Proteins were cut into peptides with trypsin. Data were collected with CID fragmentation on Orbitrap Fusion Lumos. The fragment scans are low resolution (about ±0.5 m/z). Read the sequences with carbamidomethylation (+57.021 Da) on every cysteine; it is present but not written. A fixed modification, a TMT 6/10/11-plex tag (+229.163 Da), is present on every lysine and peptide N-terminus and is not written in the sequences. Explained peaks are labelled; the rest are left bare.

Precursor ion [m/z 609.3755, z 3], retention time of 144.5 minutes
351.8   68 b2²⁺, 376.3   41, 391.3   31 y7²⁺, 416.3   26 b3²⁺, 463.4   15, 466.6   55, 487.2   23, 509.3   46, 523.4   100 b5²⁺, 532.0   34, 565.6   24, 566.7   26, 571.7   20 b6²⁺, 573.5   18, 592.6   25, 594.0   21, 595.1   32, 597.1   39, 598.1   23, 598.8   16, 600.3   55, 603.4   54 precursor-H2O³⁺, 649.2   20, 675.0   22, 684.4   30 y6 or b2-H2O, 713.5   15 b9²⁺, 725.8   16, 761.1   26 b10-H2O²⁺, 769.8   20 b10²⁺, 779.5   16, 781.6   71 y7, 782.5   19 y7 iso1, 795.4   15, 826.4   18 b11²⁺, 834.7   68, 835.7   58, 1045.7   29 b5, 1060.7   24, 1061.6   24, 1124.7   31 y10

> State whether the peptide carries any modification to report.
No, none to report.

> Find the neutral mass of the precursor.
It is 1825.105 Da, since (m/z − 1.00728) × 3 gives that value.

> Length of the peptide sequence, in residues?
Peptide length = 12 residues.

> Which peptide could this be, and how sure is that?
* KDETIPPVSLLR [99%]